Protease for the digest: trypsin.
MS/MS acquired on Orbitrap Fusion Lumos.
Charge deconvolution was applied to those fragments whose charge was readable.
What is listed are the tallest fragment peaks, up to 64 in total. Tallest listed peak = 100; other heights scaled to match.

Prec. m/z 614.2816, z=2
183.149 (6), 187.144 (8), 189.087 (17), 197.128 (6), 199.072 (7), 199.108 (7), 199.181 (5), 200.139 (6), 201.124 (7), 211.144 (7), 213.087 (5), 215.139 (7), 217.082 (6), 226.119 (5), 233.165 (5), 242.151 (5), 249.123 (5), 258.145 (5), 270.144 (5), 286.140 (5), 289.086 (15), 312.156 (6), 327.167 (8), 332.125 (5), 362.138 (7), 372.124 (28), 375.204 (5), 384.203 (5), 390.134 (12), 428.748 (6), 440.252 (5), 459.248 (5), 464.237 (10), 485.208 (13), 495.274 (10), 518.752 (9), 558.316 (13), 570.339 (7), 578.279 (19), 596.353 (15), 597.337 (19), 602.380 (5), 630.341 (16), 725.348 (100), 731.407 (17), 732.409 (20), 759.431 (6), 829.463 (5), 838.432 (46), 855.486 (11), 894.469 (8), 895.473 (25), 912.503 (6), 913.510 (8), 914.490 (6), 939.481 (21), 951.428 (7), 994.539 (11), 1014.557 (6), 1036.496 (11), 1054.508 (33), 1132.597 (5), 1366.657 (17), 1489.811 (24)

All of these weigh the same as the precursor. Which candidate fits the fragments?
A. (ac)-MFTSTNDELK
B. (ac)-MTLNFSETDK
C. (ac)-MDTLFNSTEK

(ac)-MDTLFNSTEK, option C. The counts of b and y ions that match are 1 for A, 1 for B and 8 for C.

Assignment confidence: 99%
Peak identities:
464.237	y4
578.279	y5
725.348	y6
838.432	y7
939.481	y8
1054.508	y9
289.086	b2
390.134	b3
258.145	y2-H2O
1036.496	y9-H2O
518.752	y9-H2O++
372.124	b3-H2O
485.208	b4-H2O
362.138	a3
187.144	int. TL-CO
189.087	int. ST
197.128	int. TL-H2O
199.072	int. DT-H2O
215.139	int. TL
217.082	int. DT
375.204	int. LFN